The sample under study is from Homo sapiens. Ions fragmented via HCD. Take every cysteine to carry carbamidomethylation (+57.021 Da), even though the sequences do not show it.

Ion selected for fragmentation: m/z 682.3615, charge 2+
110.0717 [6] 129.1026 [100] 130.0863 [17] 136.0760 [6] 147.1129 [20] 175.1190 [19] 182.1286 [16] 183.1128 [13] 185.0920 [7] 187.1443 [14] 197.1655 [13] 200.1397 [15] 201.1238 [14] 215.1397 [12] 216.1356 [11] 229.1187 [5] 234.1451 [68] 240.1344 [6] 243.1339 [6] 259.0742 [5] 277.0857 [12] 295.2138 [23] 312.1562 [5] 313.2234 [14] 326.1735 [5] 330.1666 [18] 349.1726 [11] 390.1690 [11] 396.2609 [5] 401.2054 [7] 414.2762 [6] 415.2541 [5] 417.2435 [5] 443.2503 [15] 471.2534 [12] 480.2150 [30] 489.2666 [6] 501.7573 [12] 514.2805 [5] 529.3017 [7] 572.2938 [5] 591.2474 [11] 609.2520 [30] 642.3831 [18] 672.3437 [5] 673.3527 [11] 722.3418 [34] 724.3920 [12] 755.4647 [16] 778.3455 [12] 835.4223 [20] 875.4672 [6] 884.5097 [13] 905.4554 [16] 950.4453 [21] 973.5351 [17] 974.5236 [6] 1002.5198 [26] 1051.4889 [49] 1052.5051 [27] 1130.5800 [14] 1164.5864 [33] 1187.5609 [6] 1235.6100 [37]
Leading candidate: KAITDIIEMDSK
Est. probability: 0.99
Formula: C58H102N14O21S
Calculated mass: 1362.7065 Da
Mass error: +1.5 ppm
Share of listed intensity explained: 74%
Cleavages seen: 11 of 11
Protein: Rab5 GDP/GTP exchange factor (RABGEF1, Q9UJ41)
Position in protein: 270-281
Taxon: Homo sapiens
Order not shown by the fragments: none
What each peak is:
110.0717 [6][unknown] 129.1026 [100][y1-H2O] 130.0863 [17][y1-NH3] 136.0760 [6][unknown] 147.1129 [20][y1] 175.1190 [19][unknown] 182.1286 [16][b2-H2O] 183.1128 [13][b2-NH3] 185.0920 [7][unknown] 187.1443 [14][int(IT-CO)] 197.1655 [13][unknown] 200.1397 [15][b2] 201.1238 [14][int(DI-CO)] 215.1397 [12][int(IT)] 216.1356 [11][y2-H2O] 229.1187 [5][int(DI)] 234.1451 [68][y2] 240.1344 [6][unknown] 243.1339 [6][int(IE)] 259.0742 [5][unknown] 277.0857 [12][unknown] 295.2138 [23][b3-H2O] 312.1562 [5][int(ITD-H2O)] 313.2234 [14][b3] 326.1735 [5][unknown] 330.1666 [18][int(ITD)] 349.1726 [11][y3] 390.1690 [11][unknown] 396.2609 [5][b4-H2O] 401.2054 [7][int(AITD)] 414.2762 [6][b4] 415.2541 [5][unknown] 417.2435 [5][unknown] 443.2503 [15][int(ITDI)] 471.2534 [12][unknown] 480.2150 [30][y4] 489.2666 [6][unknown] 501.7573 [12][unknown] 514.2805 [5][unknown] 529.3017 [7][b5] 572.2938 [5][unknown] 591.2474 [11][y5-H2O] 609.2520 [30][y5] 642.3831 [18][b6] 672.3437 [5][unknown] 673.3527 [11][precursor-H2O^2] 722.3418 [34][y6] 724.3920 [12][unknown] 755.4647 [16][b7] 778.3455 [12][unknown] 835.4223 [20][y7] 875.4672 [6][unknown] 884.5097 [13][b8] 905.4554 [16][unknown] 950.4453 [21][y8] 973.5351 [17][unknown] 974.5236 [6][unknown] 1002.5198 [26][unknown] 1051.4889 [49][y9] 1052.5051 [27][unknown] 1130.5800 [14][b10] 1164.5864 [33][y10] 1187.5609 [6][unknown] 1235.6100 [37][y11]